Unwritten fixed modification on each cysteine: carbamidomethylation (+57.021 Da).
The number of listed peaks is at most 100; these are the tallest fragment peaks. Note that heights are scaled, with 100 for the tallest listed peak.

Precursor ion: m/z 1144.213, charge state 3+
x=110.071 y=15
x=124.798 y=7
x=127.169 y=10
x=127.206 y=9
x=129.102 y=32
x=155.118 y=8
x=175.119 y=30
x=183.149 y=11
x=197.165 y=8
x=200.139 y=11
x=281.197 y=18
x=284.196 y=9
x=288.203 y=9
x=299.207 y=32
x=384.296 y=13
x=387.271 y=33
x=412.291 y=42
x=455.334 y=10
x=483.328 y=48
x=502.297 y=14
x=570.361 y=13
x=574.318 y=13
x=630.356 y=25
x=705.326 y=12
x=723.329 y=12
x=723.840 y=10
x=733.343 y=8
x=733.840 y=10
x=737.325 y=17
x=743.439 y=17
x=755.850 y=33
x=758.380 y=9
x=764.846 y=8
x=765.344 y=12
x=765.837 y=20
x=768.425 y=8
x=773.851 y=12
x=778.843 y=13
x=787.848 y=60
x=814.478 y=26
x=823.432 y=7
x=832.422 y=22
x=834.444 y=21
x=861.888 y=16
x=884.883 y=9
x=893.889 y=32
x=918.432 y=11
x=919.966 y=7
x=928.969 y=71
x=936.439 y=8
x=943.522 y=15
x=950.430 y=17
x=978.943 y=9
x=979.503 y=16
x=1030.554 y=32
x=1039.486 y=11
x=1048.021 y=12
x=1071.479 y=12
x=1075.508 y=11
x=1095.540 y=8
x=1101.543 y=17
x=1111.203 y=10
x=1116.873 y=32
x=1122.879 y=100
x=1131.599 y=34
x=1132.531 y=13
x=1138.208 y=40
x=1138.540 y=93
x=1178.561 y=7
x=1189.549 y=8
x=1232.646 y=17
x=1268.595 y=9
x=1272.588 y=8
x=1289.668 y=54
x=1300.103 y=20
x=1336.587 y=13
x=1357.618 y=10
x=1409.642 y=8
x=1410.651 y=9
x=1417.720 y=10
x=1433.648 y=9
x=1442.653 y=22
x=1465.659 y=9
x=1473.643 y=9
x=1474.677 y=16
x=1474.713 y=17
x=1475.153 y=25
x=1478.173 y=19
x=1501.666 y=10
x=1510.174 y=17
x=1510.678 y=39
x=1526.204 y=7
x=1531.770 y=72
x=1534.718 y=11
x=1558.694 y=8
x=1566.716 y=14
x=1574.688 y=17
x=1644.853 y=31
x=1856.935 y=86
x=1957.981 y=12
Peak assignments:
* 175.119 = y1
* 288.203 = y2
* 387.271 = y3
* 502.297 = y4
* 630.356 = y5
* 743.439 = y6
* 814.478 = y7
* 943.522 = y8
* 1030.554 = y9
* 1131.599 = y10
* 1232.646 = y11
* 1289.668 = y12
* 1417.720 = y13
* 1531.770 = y15
* 1644.853 = y16
* 1856.935 = y18
* 928.969 = y18^2+
* 1957.981 = y19
* 1048.021 = y20^2+
* 1178.561 = y22^2+
* 1300.103 = y24^2+
* 1357.618 = y25^2+
* 1510.174 = y28^2+
* 1566.716 = y29^2+
* 200.139 = b2
* 299.207 = b3
* 412.291 = b4
* 483.328 = b5
* 570.361 = b6
* 832.422 = b8
* 1075.508 = b10
* 1189.549 = b11
* 1336.587 = b12
* 1473.643 = b13
* 737.325 = b13^2+
* 1574.688 = b14
* 787.848 = b14^2+
* 893.889 = b16^2+
* 950.430 = b17^2+
* 978.943 = b18^2+
* 1071.479 = b20^2+
* 919.966 = y18-H2O^2+
* 1465.659 = y27-H2O^2+
* 1478.173 = y28-CH4SO^2+
* 1501.666 = y28-NH3^2+
* 1534.718 = y29-CH4SO^2+
* 281.197 = b3-H2O
* 768.425 = b8-CH4SO
* 1272.588 = b12-CH4SO
* 1409.642 = b13-CH4SO
* 778.843 = b14-H2O^2+
* 884.883 = b16-H2O^2+
* 384.296 = a4
* 455.334 = a5
* 1122.879 = precursor-CH4SO^3+
* 1138.208 = precursor-H2O^3+
* 1138.540 = precursor-NH3^3+
* 284.196 = int. AVL
* 110.071 = immonium H
* 1410.651 = b13-CH4SO 13C
* 1510.678 = y28^2+ 13C
Candidate sequences:
1. KAVLASM[Oxidation]DNENM[Oxidation]HTPDIGGQGTTSEAIQDVIR - 99%
PTMs: oxidation on M7 and oxidation on M12; Elemental formula: C140H232N42O54S2; Calculated mass: 3429.6140 Da; Matched intensity: 74%; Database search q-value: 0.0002; From protein: Isocitrate dehydrogenase [NAD] subunit gamma, mitochondrial (IDH3G, P51553); Precursor neutral mass: 3429.617 Da; Order not shown by the fragments: K1-A2, N9-E10, P15-D16

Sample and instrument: The sample originates from Homo sapiens. Sample details: material: right atrium biopsy; clinical group: mitral valve regurgitation; fraction: 11. The protein sample was treated with trypsin for digestion. Data were collected with HCD fragmentation on Q Exactive.